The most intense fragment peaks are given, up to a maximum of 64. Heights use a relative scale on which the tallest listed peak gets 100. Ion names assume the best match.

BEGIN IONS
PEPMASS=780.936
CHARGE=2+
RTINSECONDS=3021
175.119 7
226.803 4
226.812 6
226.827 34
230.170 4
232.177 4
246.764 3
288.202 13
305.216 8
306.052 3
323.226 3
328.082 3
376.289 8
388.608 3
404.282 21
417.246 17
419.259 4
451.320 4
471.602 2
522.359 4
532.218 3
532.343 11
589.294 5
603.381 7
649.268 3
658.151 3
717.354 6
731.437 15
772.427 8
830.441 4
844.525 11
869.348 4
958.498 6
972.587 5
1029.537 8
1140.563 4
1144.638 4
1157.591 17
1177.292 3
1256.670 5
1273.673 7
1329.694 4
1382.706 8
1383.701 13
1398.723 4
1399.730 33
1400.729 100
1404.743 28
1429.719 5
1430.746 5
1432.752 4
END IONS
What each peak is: 175.119 (y1+); 288.202 (y2+); 417.246 (y3+); 589.294 (y5+); 717.354 (y6+); 830.441 (y7+); 958.498 (y8+); 1029.537 (y9+); 1157.591 (y10+); 404.282 (b1+); 532.343 (b2+); 603.381 (b3+); 731.437 (b4+); 844.525 (b5+); 972.587 (b6+); 1144.638 (b8+); 1273.673 (b9+); 1140.563 (y10-NH3+); 376.289 (a1+); 772.427 (prec-NH3++); 305.216 (tag ion)
Best candidate: [TMTpro]-VQAQIQGDEIR (0.99)
Chemical formula: C60[13C]7H114N18[15N]2O22; Calculated monoisotopic mass: 1559.8592 Da; Observed mass: 1559.857 Da; Order taken from the database: G7-D8

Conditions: The proteins were cleaved with trypsin. Tandem mass spectra were obtained on Orbitrap Fusion Lumos.